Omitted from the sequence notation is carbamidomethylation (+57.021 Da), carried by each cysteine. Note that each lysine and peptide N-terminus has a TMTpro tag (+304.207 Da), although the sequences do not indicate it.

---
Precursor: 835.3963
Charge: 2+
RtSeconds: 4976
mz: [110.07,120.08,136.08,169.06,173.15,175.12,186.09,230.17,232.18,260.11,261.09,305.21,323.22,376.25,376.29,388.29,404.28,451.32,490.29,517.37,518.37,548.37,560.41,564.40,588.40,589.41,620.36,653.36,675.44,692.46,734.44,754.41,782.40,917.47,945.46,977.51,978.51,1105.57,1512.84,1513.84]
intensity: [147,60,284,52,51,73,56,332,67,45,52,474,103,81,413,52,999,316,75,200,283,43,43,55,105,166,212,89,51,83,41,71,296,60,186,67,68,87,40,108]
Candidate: ANYEYYVQGQM
Chance of being right: 99%
Modifications: only the fixed ones
Chemical formula: C69[13C]7H109N15[15N]2O23S
Monoisotopic mass: 1668.7778 Da
Share of listed intensity explained: 28%
Bond coverage: 5 of 10
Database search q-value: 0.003
From protein: Nuclear pore complex protein Nup133 (Nup133, Q8R0G9)
Ion assignments:
| m/z | ion |
|---|---|
| 136.08 | immonium Y |
| 260.11 | y(2)-H2O |
| 261.09 | y(2)-NH3 |
| 305.21 | intact tag |
| 376.25 | b(1) |
| 490.29 | b(2) |
| 653.36 | b(3) |
| 754.41 | a(4) |
| 782.40 | b(4) |
| 917.47 | a(5) |
| 945.46 | b(5) |
Likely also present: VSEIEDQLK (2+, m/z 834.99): y(1) 451.32, y(2) 564.40, b(3) 620.36, y(3) 692.46, b(6) 977.51, b(7) 1105.57

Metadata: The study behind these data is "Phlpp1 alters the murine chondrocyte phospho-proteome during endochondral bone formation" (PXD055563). The sample comes from Mus musculus. Sample details: material: chondrocytes; extract: total protein (unenriched); fraction: 09. The proteins underwent trypsin digestion. Data were collected on Orbitrap Fusion Lumos.